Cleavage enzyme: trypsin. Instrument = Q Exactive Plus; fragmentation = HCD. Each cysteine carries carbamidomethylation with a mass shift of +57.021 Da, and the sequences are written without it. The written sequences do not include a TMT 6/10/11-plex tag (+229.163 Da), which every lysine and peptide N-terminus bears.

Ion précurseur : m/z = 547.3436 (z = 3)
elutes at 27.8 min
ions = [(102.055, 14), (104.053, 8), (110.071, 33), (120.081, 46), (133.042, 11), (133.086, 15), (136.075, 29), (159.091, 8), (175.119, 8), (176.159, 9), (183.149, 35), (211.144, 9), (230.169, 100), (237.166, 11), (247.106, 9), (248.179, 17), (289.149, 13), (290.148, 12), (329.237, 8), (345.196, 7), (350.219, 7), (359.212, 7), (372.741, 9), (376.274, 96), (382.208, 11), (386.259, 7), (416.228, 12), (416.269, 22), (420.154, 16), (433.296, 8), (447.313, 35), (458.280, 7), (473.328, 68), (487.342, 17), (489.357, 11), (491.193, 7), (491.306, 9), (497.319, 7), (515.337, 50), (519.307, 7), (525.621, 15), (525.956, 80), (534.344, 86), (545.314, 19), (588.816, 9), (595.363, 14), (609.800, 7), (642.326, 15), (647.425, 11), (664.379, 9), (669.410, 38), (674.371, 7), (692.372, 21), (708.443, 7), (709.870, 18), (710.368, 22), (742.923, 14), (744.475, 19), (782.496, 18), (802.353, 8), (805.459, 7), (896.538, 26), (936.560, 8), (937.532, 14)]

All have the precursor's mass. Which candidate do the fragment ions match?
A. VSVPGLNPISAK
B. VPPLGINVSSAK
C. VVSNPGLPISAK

Answer: A
Per candidate, the matched b and y ions number 12 for A, 4 for B and 9 for C.

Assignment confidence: 0.99
Annotation:
  376.274 y1 +K
  447.313 y2 +A
  534.344 y3 +S
  647.425 y4 +I
  744.475 y5 +P
  372.741 y5^2
  329.237 b1 +V
  416.269 b2 +S
  515.337 b3 +V
  669.410 b5 +PG
  782.496 b6 +L
  896.538 b7 +N
  487.342 a3
  382.208 int PGLN
  230.169 tag ion